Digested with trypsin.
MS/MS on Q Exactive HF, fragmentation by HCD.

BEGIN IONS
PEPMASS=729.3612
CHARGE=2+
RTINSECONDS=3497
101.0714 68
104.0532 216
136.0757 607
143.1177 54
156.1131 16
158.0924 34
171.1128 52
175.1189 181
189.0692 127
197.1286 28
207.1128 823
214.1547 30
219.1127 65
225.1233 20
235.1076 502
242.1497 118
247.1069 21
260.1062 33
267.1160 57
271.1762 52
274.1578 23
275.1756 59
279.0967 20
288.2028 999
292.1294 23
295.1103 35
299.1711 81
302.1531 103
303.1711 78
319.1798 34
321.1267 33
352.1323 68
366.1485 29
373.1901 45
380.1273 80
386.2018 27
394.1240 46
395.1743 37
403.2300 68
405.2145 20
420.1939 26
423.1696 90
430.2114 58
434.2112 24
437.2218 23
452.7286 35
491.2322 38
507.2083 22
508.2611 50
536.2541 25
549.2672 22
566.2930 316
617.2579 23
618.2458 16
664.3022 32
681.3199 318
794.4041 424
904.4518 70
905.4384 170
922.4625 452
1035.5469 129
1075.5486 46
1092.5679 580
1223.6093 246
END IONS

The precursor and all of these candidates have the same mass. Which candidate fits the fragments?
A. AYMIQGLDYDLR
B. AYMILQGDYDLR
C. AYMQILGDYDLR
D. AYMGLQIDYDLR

D, i.e. AYMGLQIDYDLR. The b and y ion matches total 11 for A, 9 for B, 9 for C and 14 for D.

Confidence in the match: firm, 99%
Annotation: 101.0714 = immonium Q | 104.0532 = immonium M | 136.0757 = immonium Y | 143.1177 = int GL-CO | 158.0924 = y1-NH3 | 171.1128 = int GL | 175.1189 = y1 | 189.0692 = int MG | 207.1128 = a2 | 214.1547 = int LQ-CO | 235.1076 = b2 | 242.1497 = int LQ | 267.1160 = int YM-CO | 271.1762 = y2-NH3 | 279.0967 = int DY | 288.2028 = y2 | 295.1103 = int YM | 299.1711 = int GLQ | 302.1531 = int MGL | 352.1323 = int YMG | 366.1485 = b3 | 386.2018 = y3-NH3 | 394.1240 = int DYD | 395.1743 = a4 | 403.2300 = y3 | 423.1696 = b4 | 430.2114 = int MGLQ | 452.7286 = y7-H2O++ | 507.2083 = int IDYD | 508.2611 = a5 | 536.2541 = b5 | 549.2672 = y4-NH3 | 566.2930 = y4 | 681.3199 = y5 | 794.4041 = y6 | 904.4518 = y7-H2O | 905.4384 = y7-NH3 | 922.4625 = y7 | 1035.5469 = y8 | 1075.5486 = y9-NH3 | 1092.5679 = y9 | 1223.6093 = y10